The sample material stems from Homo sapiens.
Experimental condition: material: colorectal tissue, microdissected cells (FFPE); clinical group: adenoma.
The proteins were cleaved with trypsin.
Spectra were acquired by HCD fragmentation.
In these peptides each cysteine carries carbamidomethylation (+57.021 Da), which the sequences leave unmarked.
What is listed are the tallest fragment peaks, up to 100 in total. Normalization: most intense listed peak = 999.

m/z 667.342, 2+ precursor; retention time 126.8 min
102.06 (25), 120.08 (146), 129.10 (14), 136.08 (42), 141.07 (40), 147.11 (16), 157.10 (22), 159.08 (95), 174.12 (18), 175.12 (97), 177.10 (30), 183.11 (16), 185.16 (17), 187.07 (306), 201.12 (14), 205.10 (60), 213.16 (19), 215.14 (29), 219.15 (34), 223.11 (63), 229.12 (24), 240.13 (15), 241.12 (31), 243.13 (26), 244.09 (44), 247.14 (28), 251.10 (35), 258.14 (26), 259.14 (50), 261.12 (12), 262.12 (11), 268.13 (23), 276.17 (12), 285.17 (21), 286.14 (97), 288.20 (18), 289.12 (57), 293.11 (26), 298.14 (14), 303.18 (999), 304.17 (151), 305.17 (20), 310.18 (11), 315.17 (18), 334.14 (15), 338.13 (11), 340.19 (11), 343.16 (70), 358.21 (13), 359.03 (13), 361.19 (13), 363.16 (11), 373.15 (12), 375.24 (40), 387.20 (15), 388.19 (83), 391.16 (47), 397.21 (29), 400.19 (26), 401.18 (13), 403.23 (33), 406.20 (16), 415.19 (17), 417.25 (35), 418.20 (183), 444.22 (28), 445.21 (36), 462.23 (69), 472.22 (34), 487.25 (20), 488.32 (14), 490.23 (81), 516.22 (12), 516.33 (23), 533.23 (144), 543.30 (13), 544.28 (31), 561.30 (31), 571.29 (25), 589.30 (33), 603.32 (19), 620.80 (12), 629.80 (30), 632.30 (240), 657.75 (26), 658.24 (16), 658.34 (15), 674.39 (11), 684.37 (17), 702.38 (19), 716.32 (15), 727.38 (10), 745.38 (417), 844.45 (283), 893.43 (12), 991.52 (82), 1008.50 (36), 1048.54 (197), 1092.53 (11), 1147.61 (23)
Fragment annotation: y2 at 303.18, y6 at 745.38, b2 at 187.07, y7 at 844.45, y5 at 632.30, y9 at 1048.54, y3 at 418.20, internal VGF at 304.17, imm. F at 120.08, y4 at 533.23, y1 at 175.12, b3 at 286.14, a2 at 159.08, y8 at 991.52, b5 at 490.23, b4 at 343.16, a5 at 462.23, internal GF at 205.10, internal N(deam)Q at 244.09, internal GFVL at 417.25, b5-H2O at 472.22, internal FV-CO at 219.15, internal VGFV at 403.23, b6 at 589.30, a6 at 561.30, internal GF-CO at 177.10, internal FV at 247.14, a3 at 258.14, y3-H2O at 400.19, imm. E at 102.06, b6-H2O at 571.29, internal EV at 229.12, b3-H2O at 268.13, y10 at 1147.61, internal VG at 157.10, y2-H2O at 285.17, y8-H2O 2+ at 487.25, internal VL at 213.16, b7 at 702.38, a4 at 315.17, internal VL-CO at 185.16, b7-H2O at 684.37, internal EV-CO at 201.12, internal VG-CO at 129.10, y3-NH3 at 401.18, a7 at 674.39
Proposed sequence: GEVGFVLVDN(deam)QR [98%]
PTMs: deamidation on N10
Matched intensity: 78%
Bond coverage: 10 of 11
Taxon: Homo sapiens
Stretches of unproven order: G1-E2